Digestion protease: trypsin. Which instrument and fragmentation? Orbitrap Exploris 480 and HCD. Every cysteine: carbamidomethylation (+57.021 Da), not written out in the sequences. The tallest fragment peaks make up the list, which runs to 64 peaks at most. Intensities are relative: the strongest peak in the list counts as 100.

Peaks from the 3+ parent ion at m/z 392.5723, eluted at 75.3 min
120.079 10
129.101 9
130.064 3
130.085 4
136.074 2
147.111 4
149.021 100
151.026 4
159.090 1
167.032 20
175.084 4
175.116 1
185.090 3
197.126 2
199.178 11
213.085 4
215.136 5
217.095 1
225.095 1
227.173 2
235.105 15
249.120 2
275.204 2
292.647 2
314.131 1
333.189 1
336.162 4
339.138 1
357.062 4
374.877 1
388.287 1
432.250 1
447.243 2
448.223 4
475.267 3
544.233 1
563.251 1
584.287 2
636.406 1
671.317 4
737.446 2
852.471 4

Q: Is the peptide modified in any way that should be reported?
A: No, none to report.

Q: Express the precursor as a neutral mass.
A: It is 1174.695 Da, since (m/z − 1.00728) × 3 gives that value.

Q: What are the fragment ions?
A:
mz,ion
147.111,y1
275.204,y2
388.287,y3
636.406,y5
737.446,y6
852.471,y7
475.267,y8^2+
227.173,b2
129.101,y1-H2O
130.085,y1-NH3
199.178,a2
120.079,Imm-F

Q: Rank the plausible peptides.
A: IIPDTTFIKK
Confidence in the match: firm, 99%

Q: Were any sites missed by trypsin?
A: The missed-cleavage count is 1, with no cut after K9.